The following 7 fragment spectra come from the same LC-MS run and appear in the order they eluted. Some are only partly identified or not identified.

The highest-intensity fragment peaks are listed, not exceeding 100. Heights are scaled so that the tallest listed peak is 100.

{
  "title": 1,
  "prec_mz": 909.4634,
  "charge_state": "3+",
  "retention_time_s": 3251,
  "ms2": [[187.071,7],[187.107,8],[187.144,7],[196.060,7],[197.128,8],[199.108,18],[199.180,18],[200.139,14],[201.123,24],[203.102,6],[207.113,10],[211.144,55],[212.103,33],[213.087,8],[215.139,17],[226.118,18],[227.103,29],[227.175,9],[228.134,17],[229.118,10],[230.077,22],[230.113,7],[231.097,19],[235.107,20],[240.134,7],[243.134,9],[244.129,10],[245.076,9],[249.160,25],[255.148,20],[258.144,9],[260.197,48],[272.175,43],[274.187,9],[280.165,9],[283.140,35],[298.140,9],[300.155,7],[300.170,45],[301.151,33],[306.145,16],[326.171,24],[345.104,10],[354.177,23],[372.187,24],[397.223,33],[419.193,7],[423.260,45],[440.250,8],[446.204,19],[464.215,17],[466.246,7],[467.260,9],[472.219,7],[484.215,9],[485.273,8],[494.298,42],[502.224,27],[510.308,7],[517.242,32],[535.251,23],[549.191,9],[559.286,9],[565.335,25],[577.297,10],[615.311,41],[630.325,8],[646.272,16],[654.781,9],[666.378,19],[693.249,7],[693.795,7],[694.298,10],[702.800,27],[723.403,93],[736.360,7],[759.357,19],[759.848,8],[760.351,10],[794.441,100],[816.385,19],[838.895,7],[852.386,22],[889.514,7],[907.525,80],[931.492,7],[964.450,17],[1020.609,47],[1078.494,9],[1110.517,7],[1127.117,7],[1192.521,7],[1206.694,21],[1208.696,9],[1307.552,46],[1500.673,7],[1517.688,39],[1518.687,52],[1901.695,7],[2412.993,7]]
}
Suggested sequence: KGNSDIGSGFNDDPLWLIAGTAAYIK at M+3 - 80%; alternatively KGNSDIGSGFNDDPLWLIAGTAAYLK at M+3 - 20%
Marked peaks, assuming the first: 794.441: y8, 723.403: y7, 907.525: y9, 211.144: int(PL), 1518.687: b15 M+1, 260.197: y2, 1020.609: y10, 1307.552: b13, 423.260: y3, 300.170: b3, 272.175: a3, 494.298: y4, 615.311: b6, 1517.688: b15, 283.140: b3-NH3, 397.223: int(PLW), 301.151: int(AGTA), 212.103: int(AGT-H2O), 502.224: b5, 702.800: b14²⁺, 565.335: y5, 201.123: int(DI-CO), 326.171: int(DPL), 230.077: int(ND), 852.386: b16²⁺, 1206.694: y11, 235.107: int(AY), 816.385: b9, 666.378: y6, 759.357: b8, 226.118: int(TAA-H2O), 199.180: int(LI-CO), 306.145: int(AAY), 345.104: int(NDD), 244.129: int(TAA), 694.298: b14-NH3²⁺, 229.118: int(DI), 207.113: int(AY-CO), 258.144: int(IGS), 484.215: b5-H2O, 227.175: int(LI), 213.087: int(DP), 240.134: int(IGS-H2O), 1192.521: b12, 693.795: b14-H2O²⁺, 510.308: int(PLWL), 230.113: int(AGT), 1500.673: b15-NH3, 889.514: y9-H2O

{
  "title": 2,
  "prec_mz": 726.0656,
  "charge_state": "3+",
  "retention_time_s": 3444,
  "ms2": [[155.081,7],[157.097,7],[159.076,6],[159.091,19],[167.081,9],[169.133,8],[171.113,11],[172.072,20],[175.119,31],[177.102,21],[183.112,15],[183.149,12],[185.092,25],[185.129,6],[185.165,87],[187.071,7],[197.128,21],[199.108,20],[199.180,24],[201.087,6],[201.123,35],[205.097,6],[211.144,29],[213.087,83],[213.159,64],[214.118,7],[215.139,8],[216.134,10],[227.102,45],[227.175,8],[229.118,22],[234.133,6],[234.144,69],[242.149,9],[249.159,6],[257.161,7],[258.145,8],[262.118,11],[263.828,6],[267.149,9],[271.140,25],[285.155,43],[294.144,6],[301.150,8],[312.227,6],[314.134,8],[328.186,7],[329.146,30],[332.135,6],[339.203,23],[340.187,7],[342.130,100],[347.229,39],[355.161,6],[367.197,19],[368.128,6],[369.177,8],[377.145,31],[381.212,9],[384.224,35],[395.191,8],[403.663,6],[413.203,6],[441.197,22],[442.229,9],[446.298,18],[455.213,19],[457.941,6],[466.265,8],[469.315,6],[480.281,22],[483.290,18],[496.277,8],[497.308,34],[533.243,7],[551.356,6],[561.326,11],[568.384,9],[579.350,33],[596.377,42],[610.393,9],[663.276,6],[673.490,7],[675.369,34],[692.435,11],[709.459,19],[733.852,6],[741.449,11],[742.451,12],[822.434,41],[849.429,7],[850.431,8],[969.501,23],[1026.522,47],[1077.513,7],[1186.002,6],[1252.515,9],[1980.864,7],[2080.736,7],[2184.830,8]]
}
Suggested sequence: VIVNGIIPDEVGFFNDVISK at M+1 - 99%
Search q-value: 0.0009
Marked peaks: 342.130: int(PDE), 185.165: a2, 234.144: y2, 213.159: b2, 1026.522: y9, 285.155: int(NGI), 596.377: b6, 822.434: y7, 347.229: y3, 384.224: int(IVNG), 675.369: y6, 579.350: b6-NH3, 377.145: int(FND), 329.146: int(NDV), 271.140: int(VNG), 969.501: y8, 441.197: int(PDEV), 455.213: int(IPDE), 709.459: b7, 446.298: y4, 483.290: b5, 561.326: y5, 692.435: b7-NH3, 216.134: y2-H2O, 568.384: a6, 442.229: int(NDVI), 466.265: b5-NH3, 215.139: y4-NH3²⁺, 328.186: int(DVI), 733.852: y13²⁺, 312.227: b3

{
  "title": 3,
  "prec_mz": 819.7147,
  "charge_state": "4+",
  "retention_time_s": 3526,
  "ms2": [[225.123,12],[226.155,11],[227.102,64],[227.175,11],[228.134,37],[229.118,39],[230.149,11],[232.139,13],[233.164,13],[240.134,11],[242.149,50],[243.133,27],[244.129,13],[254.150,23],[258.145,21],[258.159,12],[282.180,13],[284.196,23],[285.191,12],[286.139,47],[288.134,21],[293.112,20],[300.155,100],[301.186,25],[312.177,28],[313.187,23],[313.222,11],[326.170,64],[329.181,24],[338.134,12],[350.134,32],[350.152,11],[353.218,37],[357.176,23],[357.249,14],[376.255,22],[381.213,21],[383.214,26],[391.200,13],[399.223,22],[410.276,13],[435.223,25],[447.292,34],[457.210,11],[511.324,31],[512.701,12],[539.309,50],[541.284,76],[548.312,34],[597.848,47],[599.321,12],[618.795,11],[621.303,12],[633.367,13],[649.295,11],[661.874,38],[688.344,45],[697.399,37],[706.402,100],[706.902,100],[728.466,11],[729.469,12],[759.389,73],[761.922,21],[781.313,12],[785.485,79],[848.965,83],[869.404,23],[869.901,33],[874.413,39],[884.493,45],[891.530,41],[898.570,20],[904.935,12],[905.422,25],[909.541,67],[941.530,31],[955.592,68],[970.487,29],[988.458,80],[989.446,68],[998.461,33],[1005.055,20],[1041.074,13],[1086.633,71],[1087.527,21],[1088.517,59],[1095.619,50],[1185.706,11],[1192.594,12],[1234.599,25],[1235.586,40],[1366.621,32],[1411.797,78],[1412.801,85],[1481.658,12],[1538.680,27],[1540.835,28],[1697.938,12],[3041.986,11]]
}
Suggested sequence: ELGVKPLATWVAGALAGVEPEVMGLGPIAATKK at M+2 - 99%
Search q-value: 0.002
Marked peaks: 706.902: y14²⁺ M+1, 300.155: b3, 706.402: y14²⁺, 1412.801: y14 M+1, 848.965: y17²⁺, 785.485: y8, 1411.797: y14, 1086.633: y11, 955.592: y10, 909.541: b9, 326.170: int(VEP), 242.149: int(GAL), 539.309: b10-H2O²⁺, 1095.619: b10, 286.139: int(GVE), 597.848: b11²⁺, 884.493: y18²⁺, 891.530: b9-H2O, 661.874: b13²⁺, 697.399: b14²⁺, 353.218: int(PIAA), 228.134: int(VAG), 548.312: b10²⁺, 447.292: y4, 1540.835: y15, 243.133: b2, 301.186: int(ATK), 357.176: int(AGVE), 313.187: int(AGAL), 376.255: y3, 399.223: b4, 381.213: b4-H2O, 761.922: y15-H2O²⁺, 898.570: y9, 1005.055: y21²⁺, 633.367: b12²⁺, 282.180: int(PLA), 244.129: int(AAT), 410.276: int(KPLA), 285.191: int(GVK), 729.469: y7 M+1, 225.123: b2-H2O, 457.210: int(PEVM), 728.466: y7, 1185.706: y12

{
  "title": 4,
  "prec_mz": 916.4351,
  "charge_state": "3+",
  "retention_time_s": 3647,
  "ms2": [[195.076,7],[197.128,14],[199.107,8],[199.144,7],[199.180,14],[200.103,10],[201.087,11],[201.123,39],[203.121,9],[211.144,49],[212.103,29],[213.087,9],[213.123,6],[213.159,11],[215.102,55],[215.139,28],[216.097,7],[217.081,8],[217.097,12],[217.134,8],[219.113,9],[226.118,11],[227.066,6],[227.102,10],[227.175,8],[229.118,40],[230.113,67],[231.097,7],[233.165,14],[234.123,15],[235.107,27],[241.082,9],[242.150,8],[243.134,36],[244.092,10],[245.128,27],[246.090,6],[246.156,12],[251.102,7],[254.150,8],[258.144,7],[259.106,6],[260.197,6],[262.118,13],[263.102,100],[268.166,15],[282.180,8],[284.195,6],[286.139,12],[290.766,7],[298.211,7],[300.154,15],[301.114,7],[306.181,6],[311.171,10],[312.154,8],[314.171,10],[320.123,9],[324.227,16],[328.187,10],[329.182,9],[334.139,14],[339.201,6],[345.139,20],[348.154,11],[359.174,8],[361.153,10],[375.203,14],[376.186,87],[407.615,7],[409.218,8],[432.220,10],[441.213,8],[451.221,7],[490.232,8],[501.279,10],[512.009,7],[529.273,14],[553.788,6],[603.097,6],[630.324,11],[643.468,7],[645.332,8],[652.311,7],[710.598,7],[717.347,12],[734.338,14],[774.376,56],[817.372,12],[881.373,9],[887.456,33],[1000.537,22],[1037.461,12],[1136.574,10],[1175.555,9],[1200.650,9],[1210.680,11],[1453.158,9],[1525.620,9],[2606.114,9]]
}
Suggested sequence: FDLVTQMVGEFAELQGVM[Oxidation]GMHYAR at M+2 - 75%
Marked peaks: 263.102: b2, 376.186: b3, 235.107: a2, 734.338: y6, 246.156: y2, 817.372: y7-CH4SO, 1037.461: y9, 881.373: y7, 409.218: y3

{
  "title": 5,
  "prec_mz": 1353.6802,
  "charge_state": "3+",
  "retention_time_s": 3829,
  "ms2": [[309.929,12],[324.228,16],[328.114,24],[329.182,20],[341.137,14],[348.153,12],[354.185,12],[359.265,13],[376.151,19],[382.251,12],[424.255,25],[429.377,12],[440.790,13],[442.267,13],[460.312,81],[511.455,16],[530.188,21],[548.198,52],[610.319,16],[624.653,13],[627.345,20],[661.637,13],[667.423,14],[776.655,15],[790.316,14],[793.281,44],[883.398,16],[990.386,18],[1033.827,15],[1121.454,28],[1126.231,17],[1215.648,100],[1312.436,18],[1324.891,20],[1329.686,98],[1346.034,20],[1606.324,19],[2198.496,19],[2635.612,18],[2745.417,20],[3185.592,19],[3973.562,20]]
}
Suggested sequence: GIGTINASTDPLIVVDGVPYDGDMNTINPDDVESLTVLK at M+1 - 50%; alternatively GIGTINASTDPLIVVDGVPYDGDMN[Deamidated]TINPDDVESLTVLK - 5%
Marked peaks, assuming the first: 1215.648: y11, 1329.686: y12, 460.312: y4, 548.198: int(PYDGD), 424.255: b5-H2O, 328.114: int(PDD), 627.345: b7, 329.182: b4, 376.151: int(PYD), 324.228: int(PLI), 610.319: b7-NH3, 442.267: b5, 359.265: y3

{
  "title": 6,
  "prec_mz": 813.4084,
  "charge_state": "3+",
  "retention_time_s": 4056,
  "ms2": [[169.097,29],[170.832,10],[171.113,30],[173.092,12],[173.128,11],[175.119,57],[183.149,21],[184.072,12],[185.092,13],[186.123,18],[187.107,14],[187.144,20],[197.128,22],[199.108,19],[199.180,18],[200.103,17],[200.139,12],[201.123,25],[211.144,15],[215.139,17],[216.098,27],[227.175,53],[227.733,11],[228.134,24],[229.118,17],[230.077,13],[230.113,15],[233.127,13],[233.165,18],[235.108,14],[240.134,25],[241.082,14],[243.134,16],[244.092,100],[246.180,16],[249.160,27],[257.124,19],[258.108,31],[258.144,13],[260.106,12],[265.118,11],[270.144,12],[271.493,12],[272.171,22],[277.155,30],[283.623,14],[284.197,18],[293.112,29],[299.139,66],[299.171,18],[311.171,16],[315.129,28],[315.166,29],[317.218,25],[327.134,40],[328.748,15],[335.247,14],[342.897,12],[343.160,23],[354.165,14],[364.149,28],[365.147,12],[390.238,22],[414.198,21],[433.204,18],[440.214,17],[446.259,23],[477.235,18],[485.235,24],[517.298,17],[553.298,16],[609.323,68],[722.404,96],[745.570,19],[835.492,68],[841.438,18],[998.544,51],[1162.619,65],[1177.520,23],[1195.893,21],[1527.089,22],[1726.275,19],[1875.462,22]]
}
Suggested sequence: GILGADDM[Oxidation]GPYAVYYILYEAVK at M+1 - 90%
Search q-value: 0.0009
Marked peaks: 244.092: int(GAD), 722.404: y6, 609.323: y5, 835.492: y7, 998.544: y8, 171.113: b2, 364.149: int(YEA), 317.218: y3, 1177.520: b12, 446.259: y4, 390.238: int(YIL), 477.235: int(LYEA), 284.197: b3, 440.214: int(YYI), 246.180: y2, 553.298: int(YYIL)

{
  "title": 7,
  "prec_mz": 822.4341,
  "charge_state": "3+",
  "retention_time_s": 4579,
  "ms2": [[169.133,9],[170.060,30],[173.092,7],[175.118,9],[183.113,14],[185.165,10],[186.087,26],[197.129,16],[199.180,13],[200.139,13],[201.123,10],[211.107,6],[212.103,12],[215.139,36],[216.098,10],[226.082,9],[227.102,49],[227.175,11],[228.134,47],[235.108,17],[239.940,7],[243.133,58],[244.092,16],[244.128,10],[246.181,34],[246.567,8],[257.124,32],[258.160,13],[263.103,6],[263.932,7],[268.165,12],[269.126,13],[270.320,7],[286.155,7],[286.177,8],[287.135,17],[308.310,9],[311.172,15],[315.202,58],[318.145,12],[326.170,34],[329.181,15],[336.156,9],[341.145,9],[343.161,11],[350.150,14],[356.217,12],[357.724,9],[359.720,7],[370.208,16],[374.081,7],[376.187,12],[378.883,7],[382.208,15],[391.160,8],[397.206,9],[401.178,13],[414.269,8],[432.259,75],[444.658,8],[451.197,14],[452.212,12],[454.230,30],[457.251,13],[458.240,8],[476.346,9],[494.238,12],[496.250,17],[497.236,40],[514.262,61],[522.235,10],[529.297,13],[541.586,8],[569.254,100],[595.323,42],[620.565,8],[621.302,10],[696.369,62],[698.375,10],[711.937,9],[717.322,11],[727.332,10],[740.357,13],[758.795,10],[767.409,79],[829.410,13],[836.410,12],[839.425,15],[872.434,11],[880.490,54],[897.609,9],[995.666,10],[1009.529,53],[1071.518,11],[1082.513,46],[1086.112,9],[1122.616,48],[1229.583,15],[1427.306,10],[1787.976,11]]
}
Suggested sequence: LNTANPEVQDFLLEIATYWVK at M+1 - 99%
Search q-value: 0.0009
Marked peaks: 569.254: int(PEVQD), 767.409: y6, 432.259: y3, 696.369: y5, 514.262: b5, 880.490: y7, 1009.529: y8, 1122.616: y9, 228.134: b2, 1082.513: b10, 595.323: y4, 497.236: b5-NH3, 326.170: int(PEV), 246.181: y2, 454.230: int(PEVQ), 287.135: int(NTA), 496.250: b5-H2O, 311.172: b3-H2O, 382.208: b4-H2O, 839.425: b8, 329.181: b3, 1229.583: b11, 451.197: int(TYW), 740.357: b7, 401.178: int(NTAN), 200.139: a2, 269.126: int(NTA-H2O), 376.187: int(DFL), 268.165: int(IAT-H2O), 356.217: int(LLE), 318.145: int(ATY-H2O), 343.161: int(VQD), 522.235: int(ATYW), 341.145: int(NPE), 336.156: int(ATY), 391.160: int(QDF), 286.177: int(IAT), 211.107: b2-NH3

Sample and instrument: Digestion of the proteins employed trypsin. Which instrument and fragmentation? Q Exactive and HCD.